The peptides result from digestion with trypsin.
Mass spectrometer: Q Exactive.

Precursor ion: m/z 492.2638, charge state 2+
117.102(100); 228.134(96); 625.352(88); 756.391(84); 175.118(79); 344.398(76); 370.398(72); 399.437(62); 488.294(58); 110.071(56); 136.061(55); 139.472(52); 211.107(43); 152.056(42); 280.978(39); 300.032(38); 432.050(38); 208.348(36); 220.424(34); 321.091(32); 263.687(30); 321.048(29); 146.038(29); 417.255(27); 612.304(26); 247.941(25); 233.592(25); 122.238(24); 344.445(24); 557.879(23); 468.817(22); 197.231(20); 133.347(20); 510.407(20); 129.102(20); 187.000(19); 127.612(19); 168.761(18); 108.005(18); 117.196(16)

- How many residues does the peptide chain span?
  A total of 8 residues.

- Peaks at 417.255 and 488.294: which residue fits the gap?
  Gap of 71.039 observed, consistent with residue mass 71.037 for alanine (A).

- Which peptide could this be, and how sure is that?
  VQMHANKR
Assignment confidence: high

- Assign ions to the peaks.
  110.071 [immonium H], 175.118 [y1], 211.107 [b2-NH3], 228.134 [b2], 417.255 [y3], 488.294 [y4], 625.352 [y5], 756.391 [y6]

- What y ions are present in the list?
  y1, y3, y4, y5 and y6.

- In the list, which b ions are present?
  b2.

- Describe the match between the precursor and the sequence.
  Theoretical m/z = 492.2638, thus error = 0.0 ppm.

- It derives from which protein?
  Elongation factor G (fusA, P0A6N0, Escherichia coli), residues 364 to 371.